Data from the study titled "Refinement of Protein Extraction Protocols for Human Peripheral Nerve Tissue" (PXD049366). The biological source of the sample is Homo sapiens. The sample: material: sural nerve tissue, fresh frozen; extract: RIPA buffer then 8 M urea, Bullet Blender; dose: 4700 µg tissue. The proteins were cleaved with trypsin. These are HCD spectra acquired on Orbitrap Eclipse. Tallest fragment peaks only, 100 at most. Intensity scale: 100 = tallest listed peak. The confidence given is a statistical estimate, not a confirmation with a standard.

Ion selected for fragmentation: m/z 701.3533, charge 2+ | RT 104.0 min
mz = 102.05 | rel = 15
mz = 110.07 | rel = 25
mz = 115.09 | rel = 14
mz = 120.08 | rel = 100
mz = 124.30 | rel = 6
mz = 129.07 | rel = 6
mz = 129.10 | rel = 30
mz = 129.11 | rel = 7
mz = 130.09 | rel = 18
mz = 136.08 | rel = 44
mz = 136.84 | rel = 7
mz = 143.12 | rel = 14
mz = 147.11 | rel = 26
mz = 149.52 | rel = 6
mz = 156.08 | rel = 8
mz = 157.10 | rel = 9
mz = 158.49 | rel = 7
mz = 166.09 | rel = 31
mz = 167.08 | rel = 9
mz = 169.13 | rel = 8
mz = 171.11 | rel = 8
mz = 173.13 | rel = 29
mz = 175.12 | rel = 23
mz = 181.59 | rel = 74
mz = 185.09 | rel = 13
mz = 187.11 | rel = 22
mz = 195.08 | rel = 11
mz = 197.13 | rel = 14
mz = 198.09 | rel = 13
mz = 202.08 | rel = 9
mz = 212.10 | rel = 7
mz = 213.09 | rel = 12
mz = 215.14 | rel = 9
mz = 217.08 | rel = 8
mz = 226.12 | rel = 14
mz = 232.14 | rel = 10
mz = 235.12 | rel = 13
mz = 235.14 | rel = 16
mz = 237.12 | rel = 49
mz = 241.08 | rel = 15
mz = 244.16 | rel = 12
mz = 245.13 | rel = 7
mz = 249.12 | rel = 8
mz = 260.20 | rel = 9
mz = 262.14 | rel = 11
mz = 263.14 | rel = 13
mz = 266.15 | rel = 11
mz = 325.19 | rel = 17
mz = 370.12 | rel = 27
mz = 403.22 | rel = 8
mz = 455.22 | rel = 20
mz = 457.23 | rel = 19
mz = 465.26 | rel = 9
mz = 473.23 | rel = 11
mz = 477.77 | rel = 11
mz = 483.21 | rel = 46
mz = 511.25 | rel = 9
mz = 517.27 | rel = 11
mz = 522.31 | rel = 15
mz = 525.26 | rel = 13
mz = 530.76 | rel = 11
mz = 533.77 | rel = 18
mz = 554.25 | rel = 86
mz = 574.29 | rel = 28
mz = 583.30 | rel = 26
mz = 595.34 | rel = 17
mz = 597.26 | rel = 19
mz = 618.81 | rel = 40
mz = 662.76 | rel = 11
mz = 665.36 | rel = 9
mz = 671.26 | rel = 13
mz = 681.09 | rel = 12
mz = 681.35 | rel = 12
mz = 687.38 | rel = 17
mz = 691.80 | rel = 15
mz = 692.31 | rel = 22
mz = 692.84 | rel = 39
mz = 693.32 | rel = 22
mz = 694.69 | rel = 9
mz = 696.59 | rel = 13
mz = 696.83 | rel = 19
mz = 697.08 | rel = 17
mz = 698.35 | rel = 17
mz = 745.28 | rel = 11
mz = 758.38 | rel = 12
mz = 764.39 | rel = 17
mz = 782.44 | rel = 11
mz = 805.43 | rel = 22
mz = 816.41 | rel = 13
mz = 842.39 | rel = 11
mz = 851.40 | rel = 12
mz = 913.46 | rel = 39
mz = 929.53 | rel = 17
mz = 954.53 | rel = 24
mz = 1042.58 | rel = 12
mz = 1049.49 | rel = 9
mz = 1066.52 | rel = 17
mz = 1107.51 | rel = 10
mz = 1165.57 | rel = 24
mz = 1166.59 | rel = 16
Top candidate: NPLGEGPVSNTVAF, 85%
Modified residues: none
Formula: C62H96N16O21
Calculated monoisotopic mass: 1400.6936 Da
Mass error: -1.1 ppm
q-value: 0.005
Protein: Target of Nesh-SH3 (ABI3BP, Q7Z7G0)
Location: 908-921
Organism: Homo sapiens
Specificity: one end was not made by the enzyme
Order not shown by the fragments: N1-P2, G4-E5, G6-V8, S9-T11
Annotated peaks: immonium E 102.05; immonium F 120.08; y(1) 166.09; b(2)-NH3 195.08; b(2) 212.10; y(2) 237.12; b(3) 325.19; b(5) 511.25; prec-NH3++ 692.84; b(8) 764.39; y(8)-H2O 816.41; b(11)-NH3 1049.49; b(11) 1066.52; b(12) 1165.57